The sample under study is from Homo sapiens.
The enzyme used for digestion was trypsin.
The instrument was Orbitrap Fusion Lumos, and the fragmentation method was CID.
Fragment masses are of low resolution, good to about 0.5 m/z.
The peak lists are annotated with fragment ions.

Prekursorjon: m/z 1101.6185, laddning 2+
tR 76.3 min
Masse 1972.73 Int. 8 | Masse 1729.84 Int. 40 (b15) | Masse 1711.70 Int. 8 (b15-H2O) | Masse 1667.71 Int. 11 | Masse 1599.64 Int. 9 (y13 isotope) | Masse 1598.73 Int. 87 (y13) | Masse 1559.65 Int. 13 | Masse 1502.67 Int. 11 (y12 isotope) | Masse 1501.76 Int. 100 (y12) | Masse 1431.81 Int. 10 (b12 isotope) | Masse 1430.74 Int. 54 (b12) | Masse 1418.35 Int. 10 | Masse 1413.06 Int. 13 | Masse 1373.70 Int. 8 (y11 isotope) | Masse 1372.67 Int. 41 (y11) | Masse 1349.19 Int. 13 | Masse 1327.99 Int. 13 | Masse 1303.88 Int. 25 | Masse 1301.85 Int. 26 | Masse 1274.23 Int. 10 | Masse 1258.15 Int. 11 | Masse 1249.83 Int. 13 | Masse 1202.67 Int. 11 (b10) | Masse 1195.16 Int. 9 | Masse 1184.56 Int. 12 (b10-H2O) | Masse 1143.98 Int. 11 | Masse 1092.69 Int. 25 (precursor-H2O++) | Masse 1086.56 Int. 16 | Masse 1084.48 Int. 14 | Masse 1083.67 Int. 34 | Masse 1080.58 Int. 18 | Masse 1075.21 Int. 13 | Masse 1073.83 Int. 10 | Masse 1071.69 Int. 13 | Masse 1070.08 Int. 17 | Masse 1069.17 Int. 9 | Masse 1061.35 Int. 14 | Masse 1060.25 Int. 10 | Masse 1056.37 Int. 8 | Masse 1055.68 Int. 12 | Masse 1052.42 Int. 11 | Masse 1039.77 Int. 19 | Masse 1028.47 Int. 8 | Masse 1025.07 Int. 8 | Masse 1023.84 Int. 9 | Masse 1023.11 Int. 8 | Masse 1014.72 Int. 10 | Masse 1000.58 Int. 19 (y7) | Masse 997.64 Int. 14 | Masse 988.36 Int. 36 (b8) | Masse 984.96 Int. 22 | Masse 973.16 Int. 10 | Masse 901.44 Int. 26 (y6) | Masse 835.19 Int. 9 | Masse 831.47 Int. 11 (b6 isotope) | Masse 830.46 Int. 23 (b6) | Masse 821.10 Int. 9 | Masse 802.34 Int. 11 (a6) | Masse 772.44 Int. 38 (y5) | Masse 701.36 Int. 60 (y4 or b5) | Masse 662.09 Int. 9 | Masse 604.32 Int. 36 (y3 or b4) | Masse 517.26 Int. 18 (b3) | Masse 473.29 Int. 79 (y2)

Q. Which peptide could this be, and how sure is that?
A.
* [TMT6plex]-SSLSPEGTLTVEAPMPK[TMT6plex]: 0.99